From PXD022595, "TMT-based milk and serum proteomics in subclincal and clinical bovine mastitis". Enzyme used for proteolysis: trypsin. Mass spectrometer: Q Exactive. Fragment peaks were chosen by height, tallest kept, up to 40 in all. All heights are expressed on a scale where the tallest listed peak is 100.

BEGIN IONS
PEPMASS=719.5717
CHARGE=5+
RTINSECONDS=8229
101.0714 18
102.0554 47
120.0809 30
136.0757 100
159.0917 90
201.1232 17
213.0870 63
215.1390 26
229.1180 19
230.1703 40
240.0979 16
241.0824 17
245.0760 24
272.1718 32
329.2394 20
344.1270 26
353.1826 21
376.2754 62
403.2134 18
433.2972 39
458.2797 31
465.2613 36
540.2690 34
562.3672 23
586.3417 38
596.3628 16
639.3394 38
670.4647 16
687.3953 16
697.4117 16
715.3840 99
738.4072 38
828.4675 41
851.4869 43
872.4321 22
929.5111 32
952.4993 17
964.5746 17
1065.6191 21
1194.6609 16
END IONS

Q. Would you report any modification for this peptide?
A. Yes, list a TMT 6/10/11-plex tag on the N-terminus.

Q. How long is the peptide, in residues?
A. 28 amino acid residues.

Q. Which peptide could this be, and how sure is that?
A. [+229.1629]-VEQELTPDMLQEWLDELTETLLVVHMPR
Estimated confidence: 99%

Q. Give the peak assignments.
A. 272.1718 = y2, 403.2134 = y3, 540.2690 = y4, 639.3394 = y5, 738.4072 = y6, 851.4869 = y7, 964.5746 = y8, 1065.6191 = y9, 1194.6609 = y10, 329.2394 = b1, 458.2797 = b2, 586.3417 = b3, 715.3840 = b4, 828.4675 = b5, 929.5111 = b6, 201.1232 = int LD-CO, 213.0870 = int PD, 215.1390 = int LT, 229.1180 = int LD, 245.0760 = int DE, 344.1270 = int PDM, 101.0714 = imm Q, 102.0554 = imm E, 159.0917 = imm W, 230.1703 = tag ion